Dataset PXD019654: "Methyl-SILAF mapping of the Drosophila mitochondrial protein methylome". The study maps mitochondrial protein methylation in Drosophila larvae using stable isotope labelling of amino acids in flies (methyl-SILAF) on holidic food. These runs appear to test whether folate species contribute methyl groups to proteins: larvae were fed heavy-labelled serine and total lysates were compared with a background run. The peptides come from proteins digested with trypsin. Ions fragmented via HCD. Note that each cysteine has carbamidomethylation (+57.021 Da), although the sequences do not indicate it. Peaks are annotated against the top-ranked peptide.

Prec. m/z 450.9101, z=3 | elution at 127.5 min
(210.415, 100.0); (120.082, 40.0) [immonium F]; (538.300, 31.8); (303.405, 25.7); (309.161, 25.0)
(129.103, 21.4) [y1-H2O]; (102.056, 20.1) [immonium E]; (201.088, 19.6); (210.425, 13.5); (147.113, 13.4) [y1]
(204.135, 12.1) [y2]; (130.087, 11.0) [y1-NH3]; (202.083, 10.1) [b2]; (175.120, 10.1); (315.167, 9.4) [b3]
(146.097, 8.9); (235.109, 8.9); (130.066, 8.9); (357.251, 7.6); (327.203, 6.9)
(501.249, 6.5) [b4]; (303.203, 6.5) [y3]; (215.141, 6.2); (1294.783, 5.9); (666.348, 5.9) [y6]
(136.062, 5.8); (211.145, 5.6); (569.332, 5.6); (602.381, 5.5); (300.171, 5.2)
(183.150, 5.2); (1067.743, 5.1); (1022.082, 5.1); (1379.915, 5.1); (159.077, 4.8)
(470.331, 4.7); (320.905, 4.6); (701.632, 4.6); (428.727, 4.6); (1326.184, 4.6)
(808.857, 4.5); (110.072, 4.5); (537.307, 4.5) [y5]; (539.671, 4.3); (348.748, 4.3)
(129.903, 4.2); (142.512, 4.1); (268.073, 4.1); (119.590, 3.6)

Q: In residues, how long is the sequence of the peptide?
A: Residue count: 12.

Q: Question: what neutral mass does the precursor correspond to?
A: 1349.708 Da; that is (m/z − 1.00728) times 3.

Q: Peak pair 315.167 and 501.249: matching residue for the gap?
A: Subtraction gives 186.082, which matches the residue mass of tryptophan (W) (186.079).

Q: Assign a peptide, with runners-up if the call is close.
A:
1. SNLWIAESFVGK: 0.99